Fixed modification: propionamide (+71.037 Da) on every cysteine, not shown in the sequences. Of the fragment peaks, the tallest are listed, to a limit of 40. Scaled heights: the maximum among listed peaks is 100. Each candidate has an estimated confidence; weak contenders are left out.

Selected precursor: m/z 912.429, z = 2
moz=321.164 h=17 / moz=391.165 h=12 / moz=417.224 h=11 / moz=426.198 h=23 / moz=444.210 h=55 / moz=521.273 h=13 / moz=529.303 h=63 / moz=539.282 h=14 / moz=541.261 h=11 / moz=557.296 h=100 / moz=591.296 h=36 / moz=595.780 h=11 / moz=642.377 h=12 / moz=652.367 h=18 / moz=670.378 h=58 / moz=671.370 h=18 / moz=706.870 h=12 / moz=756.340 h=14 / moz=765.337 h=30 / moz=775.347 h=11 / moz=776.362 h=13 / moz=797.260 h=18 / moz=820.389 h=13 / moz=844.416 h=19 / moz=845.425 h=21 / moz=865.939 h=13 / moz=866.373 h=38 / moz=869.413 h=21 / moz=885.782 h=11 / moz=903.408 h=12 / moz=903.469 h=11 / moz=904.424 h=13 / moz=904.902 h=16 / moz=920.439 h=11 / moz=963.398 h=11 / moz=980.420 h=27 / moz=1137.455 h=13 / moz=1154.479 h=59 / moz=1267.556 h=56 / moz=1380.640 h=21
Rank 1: SPSTAILCNTCGNVCK, 0.99
Modifications: only the fixed ones; Chemical formula: C73H126N22O26S3; Calculated monoisotopic mass: 1822.8376 Da; Share of listed intensity explained: 72%; Backbone bonds with an ion: 9 of 15; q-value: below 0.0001; Protein match: Actin-binding LIM protein 2 (ABLIM2, Q6H8Q1); Organism: Homo sapiens; Precursor neutral mass: 1822.843 Da
Fragment assignments: 321.164 is y2, 426.198 is b5-18, 444.210 is b5, 529.303 is a6, 539.282 is b6-18, 557.296 is b6, 591.296 is y5, 652.367 is b7-18, 670.378 is b7, 765.337 is y6, 820.389 is y14(2+), 844.416 is b8, 866.373 is y7, 903.408 is parent-18(2+), 963.398 is y8-17, 980.420 is y8, 1137.455 is y9-17, 1154.479 is y9, 1267.556 is y10, 1380.640 is y11

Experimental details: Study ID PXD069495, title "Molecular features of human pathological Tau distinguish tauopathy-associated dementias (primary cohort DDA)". Sample from Homo sapiens. Conditions of this sample: material: cerebral cortex; clinical group: Alzheimer disease; extract: sarkosyl-insoluble fraction. Peptides were produced with trypsin as the protease. Instrument | timsTOF Pro.